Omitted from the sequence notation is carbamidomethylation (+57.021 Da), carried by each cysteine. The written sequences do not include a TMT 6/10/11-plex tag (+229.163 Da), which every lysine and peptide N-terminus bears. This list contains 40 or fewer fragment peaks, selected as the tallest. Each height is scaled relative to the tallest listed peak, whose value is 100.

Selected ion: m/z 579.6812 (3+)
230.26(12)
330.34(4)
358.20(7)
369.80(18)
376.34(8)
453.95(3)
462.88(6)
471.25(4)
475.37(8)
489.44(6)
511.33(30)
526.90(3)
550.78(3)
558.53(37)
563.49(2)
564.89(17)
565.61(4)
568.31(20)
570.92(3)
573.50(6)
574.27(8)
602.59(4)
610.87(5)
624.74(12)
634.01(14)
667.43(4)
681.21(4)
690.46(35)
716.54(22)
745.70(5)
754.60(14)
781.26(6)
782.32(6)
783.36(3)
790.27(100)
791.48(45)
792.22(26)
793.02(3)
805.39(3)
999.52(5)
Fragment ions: 330.34 is a1; 358.20 is b1; 369.80 is b5-H2O^2+; 376.34 is y1; 489.44 is y2; 511.33 is b7^2+; 526.90 is y7^2+; 568.31 is b8^2+; 602.59 is y3; 624.74 is b9^2+ or y9-H2O^2+; 634.01 is y9^2+; 667.43 is b4-H2O; 690.46 is y10^2+; 716.54 is y4
Top hit: QIITAQDNIIK plus a sodium ion in place of a proton (+21.982 Da), site not determined
Chance of being right: 90%
From protein: Structural maintenance of chromosomes protein 2 (Smc2, Q8CG48); Residues: 880-890; Taxon: Mus musculus; Observed mass: 1736.022 Da

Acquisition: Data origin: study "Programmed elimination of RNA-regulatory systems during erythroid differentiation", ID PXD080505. Species in the dataset: Homo sapiens and Mus musculus. Experimental condition: material: sorted blood reticulocytes; method: TMT multiplexed, SPS-MS3 with FAIMS; fraction: BPRP fraction 09. Enzyme used for proteolysis: trypsin. Fragmentation used: CID. Fragment masses are of low resolution, good to about 0.5 m/z.